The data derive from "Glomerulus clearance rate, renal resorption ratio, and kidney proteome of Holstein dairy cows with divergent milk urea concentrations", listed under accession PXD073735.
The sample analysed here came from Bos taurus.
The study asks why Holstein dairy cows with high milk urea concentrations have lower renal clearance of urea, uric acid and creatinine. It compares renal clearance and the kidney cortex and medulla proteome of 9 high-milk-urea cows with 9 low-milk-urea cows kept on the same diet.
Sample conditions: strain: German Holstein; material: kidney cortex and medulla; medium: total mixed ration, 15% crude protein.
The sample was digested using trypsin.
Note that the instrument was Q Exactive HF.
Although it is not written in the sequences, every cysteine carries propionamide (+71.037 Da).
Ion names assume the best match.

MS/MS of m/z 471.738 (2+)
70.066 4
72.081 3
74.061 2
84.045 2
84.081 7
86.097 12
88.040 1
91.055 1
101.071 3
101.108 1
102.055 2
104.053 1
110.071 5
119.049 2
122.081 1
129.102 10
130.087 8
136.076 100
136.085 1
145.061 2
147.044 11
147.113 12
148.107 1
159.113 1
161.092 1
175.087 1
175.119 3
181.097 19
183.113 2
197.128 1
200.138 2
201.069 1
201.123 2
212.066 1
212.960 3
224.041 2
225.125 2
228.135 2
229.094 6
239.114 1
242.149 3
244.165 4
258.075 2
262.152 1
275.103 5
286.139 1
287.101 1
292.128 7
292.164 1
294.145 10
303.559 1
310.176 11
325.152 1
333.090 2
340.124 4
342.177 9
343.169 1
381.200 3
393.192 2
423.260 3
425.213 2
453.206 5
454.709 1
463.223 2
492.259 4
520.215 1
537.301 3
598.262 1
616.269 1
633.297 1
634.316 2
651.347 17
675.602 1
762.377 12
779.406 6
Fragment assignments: 84.05 -> immonium Q-NH3; 84.08 -> immonium K-NH3; 86.10 -> immonium L/I; 101.07 -> immonium Q; 101.11 -> immonium K; 129.10 -> y1-H2O; 130.09 -> y1-NH3; 136.08 -> immonium Y; 147.11 -> y1; 200.14 -> internal NL-CO; 228.14 -> internal NL; 229.09 -> internal NN; 275.10 -> b2-NH3; 292.13 -> b2; 292.16 -> y2-H2O; 310.18 -> y2; 342.18 -> internal NNL; 423.26 -> y3; 463.22 -> parent-NH3++; 520.22 -> b4; 537.30 -> y4; 616.27 -> b5-NH3; 633.30 -> b5; 634.32 -> y5-NH3; 651.35 -> y5; 762.38 -> y6-NH3; 779.41 -> y6
Putative IDs:
1. YQNNLYK [0.99]
Molecular formula: C43H63N11O13 | Matched intensity: 65% | Cleavages seen: 6 of 6 | Observed mass: 941.461 Da